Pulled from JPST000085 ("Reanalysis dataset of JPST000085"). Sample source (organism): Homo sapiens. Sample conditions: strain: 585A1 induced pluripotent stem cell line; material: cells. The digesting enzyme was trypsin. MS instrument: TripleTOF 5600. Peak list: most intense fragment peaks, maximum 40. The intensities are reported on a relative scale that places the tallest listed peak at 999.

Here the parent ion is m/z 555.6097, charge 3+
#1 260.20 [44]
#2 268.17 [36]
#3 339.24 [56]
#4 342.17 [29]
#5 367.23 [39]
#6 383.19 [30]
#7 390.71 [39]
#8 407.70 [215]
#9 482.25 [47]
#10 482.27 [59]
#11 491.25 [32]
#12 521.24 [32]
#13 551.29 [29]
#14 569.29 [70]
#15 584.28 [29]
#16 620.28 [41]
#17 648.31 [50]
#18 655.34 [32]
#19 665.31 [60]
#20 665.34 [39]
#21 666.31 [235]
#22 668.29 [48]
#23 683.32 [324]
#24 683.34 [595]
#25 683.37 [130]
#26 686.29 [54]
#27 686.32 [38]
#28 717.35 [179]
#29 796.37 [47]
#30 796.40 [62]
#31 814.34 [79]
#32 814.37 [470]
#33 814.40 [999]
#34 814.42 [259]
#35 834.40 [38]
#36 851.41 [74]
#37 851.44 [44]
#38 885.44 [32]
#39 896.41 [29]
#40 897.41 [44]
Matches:
1. PGLVDSNPAPPESQEK 0.99
Mods: none
Calculated mass: 1663.8053 Da
Share of listed intensity explained: 61%
Bonds covered: 10 of 15
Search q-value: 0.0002
Protein's organism: Homo sapiens
Observed mass: 1663.807 Da
Residues whose order the peaks leave open: P1-L3, S13-K16
Peak identities: 491.25 -> y4, 620.28 -> y5, 717.35 -> y6, 814.40 -> y7, 407.70 -> y7++, 885.44 -> y8, 268.17 -> b3, 367.23 -> b4, 482.27 -> b5, 569.29 -> b6, 683.34 -> b7, 851.41 -> b9, 796.40 -> y7-H2O, 551.29 -> b6-H2O, 665.31 -> b7-H2O, 666.31 -> b7-NH3, 834.40 -> b9-NH3, 339.24 -> a4, 655.34 -> a7, 668.29 -> PPESQE internal